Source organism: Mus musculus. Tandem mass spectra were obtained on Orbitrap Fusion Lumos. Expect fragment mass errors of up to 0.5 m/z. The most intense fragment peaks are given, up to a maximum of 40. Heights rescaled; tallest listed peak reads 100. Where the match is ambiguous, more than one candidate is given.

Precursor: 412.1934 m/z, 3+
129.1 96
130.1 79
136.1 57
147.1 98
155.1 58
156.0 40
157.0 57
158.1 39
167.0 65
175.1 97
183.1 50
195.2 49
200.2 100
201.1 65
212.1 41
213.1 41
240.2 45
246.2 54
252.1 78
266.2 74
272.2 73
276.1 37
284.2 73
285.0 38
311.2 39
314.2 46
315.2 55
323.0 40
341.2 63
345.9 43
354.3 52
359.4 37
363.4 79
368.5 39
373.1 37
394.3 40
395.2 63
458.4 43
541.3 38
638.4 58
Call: MNIAS(ph)PGTVHK, 0.98
Mods: phosphorylation on S5; Elemental formula: C49H84N15O18PS; Theoretical neutral mass: 1233.5577 Da; Mass error: +0.5 ppm; Matched intensity: 16%; Bond coverage: 6 of 10; Protein: SNF-related serine/threonine-protein kinase (Snrk, Q8VDU5); Order not fixed by the main ion series: M1-N2, A4-S5, G7-V9
Identified fragments: y1 147.1 | y2 284.2 | y6 638.4 | b2 246.2 | y5 541.3 | b3 359.4